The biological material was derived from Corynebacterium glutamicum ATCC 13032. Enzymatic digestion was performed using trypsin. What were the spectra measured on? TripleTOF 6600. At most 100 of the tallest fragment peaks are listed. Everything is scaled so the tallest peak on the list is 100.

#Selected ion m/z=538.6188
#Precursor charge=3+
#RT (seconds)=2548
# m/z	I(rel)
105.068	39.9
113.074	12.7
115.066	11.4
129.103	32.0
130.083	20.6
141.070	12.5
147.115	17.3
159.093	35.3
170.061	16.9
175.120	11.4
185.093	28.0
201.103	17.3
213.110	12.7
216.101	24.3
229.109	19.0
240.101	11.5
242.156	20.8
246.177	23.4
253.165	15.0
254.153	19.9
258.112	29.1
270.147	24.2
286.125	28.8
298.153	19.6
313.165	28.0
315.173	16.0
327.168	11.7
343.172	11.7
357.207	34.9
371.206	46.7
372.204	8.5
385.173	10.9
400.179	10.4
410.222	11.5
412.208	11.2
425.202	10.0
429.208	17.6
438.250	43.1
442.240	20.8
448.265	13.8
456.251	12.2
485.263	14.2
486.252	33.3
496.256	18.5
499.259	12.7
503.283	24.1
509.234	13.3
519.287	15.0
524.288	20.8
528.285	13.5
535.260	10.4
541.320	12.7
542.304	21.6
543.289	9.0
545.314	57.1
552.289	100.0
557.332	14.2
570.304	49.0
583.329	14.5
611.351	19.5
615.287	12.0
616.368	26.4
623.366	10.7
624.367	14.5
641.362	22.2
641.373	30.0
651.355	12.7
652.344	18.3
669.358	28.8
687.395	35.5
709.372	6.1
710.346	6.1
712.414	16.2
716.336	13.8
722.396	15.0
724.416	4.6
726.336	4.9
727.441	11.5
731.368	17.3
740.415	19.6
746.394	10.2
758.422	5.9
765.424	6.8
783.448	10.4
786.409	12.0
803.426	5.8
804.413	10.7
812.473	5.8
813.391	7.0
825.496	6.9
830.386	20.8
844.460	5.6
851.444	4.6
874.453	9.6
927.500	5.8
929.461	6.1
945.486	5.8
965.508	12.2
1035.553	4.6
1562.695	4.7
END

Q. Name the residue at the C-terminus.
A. Lysine, symbol K.

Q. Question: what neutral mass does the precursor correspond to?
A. 1612.835 Da [(m/z − 1.00728) × 3].

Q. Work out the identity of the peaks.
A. y1 +K = 147.12, y4 +MGI = 448.27, y5 +P = 545.31, y7 +SN = 746.39, y8 +G = 803.43, y9 +A = 874.45, y10 +A = 945.49, b4 = 456.25, b5 +N = 570.30, b6 +V = 669.36, b7 +A = 740.42, y1-H2O = 129.10, y5-NH3 = 528.29, y9-NH3^2 = 429.21, b4-H2O = 438.25, b5-H2O = 552.29, b6-H2O = 651.36, b6-NH3 = 652.34, b7-H2O = 722.40, b9-NH3 = 851.44, a7 = 712.41, internal AGS = 216.10, internal PMG = 286.13

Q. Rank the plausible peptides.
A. EGLRNVAAGSNPMGIK (confidence 98%)

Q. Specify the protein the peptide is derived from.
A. Chaperonin GroEL 2 (groEL2, Q8NM64), residues 101 to 116.